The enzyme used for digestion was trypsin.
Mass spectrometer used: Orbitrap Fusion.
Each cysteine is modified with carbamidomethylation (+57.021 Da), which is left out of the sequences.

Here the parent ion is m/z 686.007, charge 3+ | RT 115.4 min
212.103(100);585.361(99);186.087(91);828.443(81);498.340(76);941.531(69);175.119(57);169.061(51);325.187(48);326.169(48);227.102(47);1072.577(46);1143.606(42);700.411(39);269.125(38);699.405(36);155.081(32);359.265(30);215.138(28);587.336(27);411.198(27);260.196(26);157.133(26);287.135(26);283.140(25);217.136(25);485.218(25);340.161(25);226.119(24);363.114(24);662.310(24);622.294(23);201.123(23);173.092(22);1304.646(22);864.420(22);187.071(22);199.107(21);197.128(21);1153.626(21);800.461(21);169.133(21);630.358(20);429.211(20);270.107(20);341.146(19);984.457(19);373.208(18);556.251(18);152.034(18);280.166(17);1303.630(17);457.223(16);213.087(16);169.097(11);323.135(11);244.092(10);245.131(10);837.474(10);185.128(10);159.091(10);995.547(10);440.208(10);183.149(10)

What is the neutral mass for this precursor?
Take the m/z, subtract 1.00728, multiply what remains by 3, and you get 2054.999 Da.

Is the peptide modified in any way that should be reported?
No modification to report.

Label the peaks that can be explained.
{"155.081": "int TA-H2O", "169.061": "b2-NH3", "169.097": "int AP", "173.092": "int TA", "186.087": "b2", "199.107": "int PE-CO", "212.103": "int PN", "217.136": "int ML-CO", "227.102": "int PE", "244.092": "int EN", "245.131": "int ML", "260.196": "y2", "269.125": "b3-H2O", "270.107": "b3-NH3", "283.140": "int APN", "287.135": "b3", "325.187": "int PNL", "326.169": "int PEV", "340.161": "b4-H2O", "341.146": "b4-NH3", "359.265": "y3", "363.114": "int CAM", "411.198": "b5-H2O", "429.211": "b5", "485.218": "int PNLC", "556.251": "int PNLCA", "585.361": "y5", "622.294": "b7-H2O", "699.405": "y6", "828.443": "y7", "941.531": "y8", "984.457": "b10", "1072.577": "y9", "1143.606": "y10", "1303.630": "y11"}

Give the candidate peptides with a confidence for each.
1) GQTAAPNLCAMLENPEVLK: probable, 90%